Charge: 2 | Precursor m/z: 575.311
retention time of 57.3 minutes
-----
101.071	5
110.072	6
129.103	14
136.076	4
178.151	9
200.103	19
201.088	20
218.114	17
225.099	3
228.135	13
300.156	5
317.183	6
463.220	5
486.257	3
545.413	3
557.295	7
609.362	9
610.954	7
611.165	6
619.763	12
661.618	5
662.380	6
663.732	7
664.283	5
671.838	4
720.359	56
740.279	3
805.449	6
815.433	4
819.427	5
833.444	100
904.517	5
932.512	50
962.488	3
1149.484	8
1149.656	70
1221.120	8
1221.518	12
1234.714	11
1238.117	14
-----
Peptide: KEIDAYIVQA (firm, 99%)
PTMs: none; Chemical formula: C52H84N12O17; Cleavages seen: 5 of 9; Protein match: Receptor expression-enhancing protein 4 (REEP4, Q9H6H4); Protein positions: 101-110
Peak labels: 218.114 y2, 317.183 y3, 486.257 b4, 557.295 b5, 720.359 b6, 833.444 b7, 932.512 b8, 200.103 y2-H2O, 201.088 y2-NH3, 300.156 y3-NH3, 815.433 b7-H2O, 805.449 a7, 904.517 a8, 228.135 internal VQ, 463.220 internal IDAY, 101.071 Imm-Q, 136.076 Imm-Y

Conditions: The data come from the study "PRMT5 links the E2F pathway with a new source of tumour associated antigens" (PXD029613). This sample is of Homo sapiens origin. Conditions of this sample: strain: HCT116; material: colon cancer cells. Protease: none. The peptides were measured on Orbitrap Fusion Lumos.